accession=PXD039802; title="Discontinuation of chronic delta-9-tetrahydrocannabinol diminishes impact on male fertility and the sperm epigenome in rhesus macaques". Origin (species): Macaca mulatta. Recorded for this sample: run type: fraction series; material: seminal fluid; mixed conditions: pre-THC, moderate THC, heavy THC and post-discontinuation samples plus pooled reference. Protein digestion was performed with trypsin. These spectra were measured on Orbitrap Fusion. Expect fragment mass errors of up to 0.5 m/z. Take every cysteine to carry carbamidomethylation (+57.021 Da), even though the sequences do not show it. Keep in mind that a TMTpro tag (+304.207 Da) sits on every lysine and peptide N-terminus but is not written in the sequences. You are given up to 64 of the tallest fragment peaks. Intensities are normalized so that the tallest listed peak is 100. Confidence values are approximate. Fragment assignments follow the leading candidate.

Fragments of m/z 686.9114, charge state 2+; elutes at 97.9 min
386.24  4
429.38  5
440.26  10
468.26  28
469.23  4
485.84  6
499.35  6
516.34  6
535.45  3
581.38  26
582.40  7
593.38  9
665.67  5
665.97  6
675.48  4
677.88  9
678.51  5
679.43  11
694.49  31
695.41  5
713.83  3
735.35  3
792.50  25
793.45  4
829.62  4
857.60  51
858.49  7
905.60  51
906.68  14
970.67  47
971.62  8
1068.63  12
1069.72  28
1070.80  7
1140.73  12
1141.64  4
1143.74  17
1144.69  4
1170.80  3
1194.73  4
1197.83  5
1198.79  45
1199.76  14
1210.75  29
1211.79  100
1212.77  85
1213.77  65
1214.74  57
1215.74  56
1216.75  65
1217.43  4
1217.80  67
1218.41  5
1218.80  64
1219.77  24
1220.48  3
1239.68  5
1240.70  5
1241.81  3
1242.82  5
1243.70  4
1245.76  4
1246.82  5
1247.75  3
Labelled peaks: {"y4": 516.34, "y5": 679.43, "y6": 792.50, "y7": 905.60, "b1": 468.26, "b2": 581.38, "b3": 694.49, "b4": 857.60, "b5": 970.67, "b6": 1069.72, "b7": 1198.79, "y3-NH3": 386.24, "y4-NH3": 499.35, "a1": 440.26, "a7": 1170.80, "precursor-H2O^2+": 677.88, "b1 isotope": 469.23, "b2 isotope": 582.40, "b3 isotope": 695.41, "y6 isotope": 793.45, "b4 isotope": 858.49, "y7 isotope": 906.68, "b5 isotope": 971.62, "b6 isotope": 1070.80, "b7 isotope": 1199.76}
Top candidate: YILYLVER
Posterior probability: 0.99
Modified residues: only the fixed ones; Chemical formula: C60[13C]7H106N12[15N]2O16; Precursor error: -0.3 ppm; Matched intensity: 37%; Backbone bonds with an ion: 7 of 7; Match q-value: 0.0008